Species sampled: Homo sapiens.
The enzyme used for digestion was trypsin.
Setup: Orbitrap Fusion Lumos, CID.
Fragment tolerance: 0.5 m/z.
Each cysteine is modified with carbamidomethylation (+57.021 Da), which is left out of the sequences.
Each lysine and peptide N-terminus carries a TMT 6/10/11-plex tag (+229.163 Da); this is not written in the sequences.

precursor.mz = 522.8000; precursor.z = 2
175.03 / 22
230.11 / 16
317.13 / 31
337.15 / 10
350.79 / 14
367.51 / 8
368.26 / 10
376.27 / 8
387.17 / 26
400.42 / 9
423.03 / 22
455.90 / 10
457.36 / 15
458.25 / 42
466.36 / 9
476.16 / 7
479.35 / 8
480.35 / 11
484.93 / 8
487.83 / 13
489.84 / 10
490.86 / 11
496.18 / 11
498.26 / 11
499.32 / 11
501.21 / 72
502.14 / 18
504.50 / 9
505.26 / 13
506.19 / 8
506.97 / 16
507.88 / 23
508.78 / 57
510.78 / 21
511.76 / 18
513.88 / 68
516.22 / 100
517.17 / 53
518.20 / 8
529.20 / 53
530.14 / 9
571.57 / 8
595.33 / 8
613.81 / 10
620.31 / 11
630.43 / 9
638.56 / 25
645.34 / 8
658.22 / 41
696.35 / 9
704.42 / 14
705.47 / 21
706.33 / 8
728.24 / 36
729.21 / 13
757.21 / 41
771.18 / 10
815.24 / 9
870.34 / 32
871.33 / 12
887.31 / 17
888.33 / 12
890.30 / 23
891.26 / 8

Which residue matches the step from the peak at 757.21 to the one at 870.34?
Peak-to-peak difference 113.13; matches leucine or isoleucine (L/I), residue mass 113.08.

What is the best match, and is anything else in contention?
SPDEVLR
Conf.: very likely

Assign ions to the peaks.
175.03 y1; 317.13 b1; 387.17 y3; 498.26 y4-H2O; 501.21 a3; 513.88 prec-H2O++; 516.22 y4; 529.20 b3; 530.14 b3 iso1; 658.22 b4; 728.24 y6; 729.21 y6 iso1; 757.21 b5; 870.34 b6; 871.33 b6 iso1

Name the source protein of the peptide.
Pleckstrin homology-like domain family A member 2 (PHLDA2, Q53GA4), residues 3 to 9.